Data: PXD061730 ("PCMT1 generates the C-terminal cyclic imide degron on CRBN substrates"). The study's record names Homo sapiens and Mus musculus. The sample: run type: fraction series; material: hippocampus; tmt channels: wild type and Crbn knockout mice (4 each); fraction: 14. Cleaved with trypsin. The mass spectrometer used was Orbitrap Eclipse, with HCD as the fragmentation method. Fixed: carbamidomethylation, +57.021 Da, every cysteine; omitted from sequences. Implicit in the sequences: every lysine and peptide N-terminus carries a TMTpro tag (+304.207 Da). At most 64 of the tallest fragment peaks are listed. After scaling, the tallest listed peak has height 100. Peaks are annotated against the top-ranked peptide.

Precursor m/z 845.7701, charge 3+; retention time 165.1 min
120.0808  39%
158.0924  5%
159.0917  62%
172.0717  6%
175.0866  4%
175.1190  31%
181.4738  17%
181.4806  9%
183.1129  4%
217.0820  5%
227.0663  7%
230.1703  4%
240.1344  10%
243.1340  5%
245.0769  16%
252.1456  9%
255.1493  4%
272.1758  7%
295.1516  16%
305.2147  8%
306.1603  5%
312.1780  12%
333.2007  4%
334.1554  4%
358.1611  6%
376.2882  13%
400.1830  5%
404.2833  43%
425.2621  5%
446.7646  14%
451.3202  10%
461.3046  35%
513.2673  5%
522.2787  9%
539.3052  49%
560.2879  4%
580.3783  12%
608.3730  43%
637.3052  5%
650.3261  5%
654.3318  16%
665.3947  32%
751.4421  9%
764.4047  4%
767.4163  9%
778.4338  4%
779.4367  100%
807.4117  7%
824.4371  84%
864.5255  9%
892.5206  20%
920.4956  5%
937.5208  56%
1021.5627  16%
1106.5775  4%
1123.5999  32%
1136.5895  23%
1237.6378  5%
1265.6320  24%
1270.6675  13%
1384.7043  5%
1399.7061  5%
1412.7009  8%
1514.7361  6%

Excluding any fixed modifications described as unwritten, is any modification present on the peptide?
No modification to report.

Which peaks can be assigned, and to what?
- imm(F), 120.0808
- y_1-NH3, 158.0924
- imm(W), 159.0917
- GN internal, 172.0717
- y_1, 175.1190
- ED-CO internal, 217.0820
- ED-H2O internal, 227.0663
- LE internal, 243.1340
- ED internal, 245.0769
- y_2-NH3, 295.1516
- intact tag, 305.2147
- FW-CO internal, 306.1603
- y_2, 312.1780
- FW internal, 334.1554
- LED internal, 358.1611
- a_1, 376.2882
- GLDN internal, 400.1830
- b_1, 404.2833
- y_3, 425.2621
- b_2, 461.3046
- y_4-NH3, 522.2787
- y_4, 539.3052
- a_3, 580.3783
- b_3, 608.3730
- y_5-NH3, 637.3052
- y_5, 654.3318
- b_4, 665.3947
- a_5, 751.4421
- y_6, 767.4163
- b_5, 779.4367
- y_7-NH3, 807.4117
- y_7, 824.4371
- a_6, 864.5255
- b_6, 892.5206
- y_8-NH3, 920.4956
- y_8, 937.5208
- b_7, 1021.5627
- y_9-NH3, 1106.5775
- y_9, 1123.5999
- b_8, 1136.5895
- a_9, 1237.6378
- b_9, 1265.6320
- y_10, 1270.6675
- a_10, 1384.7043
- y_11, 1399.7061
- b_10, 1412.7009
- y_12, 1514.7361

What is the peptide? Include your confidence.
VGFGNLEDEFWLGLDNIHR [99%]

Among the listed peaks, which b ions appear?
b1, b2, b3, b4, b5, b6, b7, b8, b9 and b10.

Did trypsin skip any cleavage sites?
No missed sites.

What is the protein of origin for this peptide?
Tenascin-R (Tnr, Q8BYI9, Mus musculus), residues 1199 to 1217.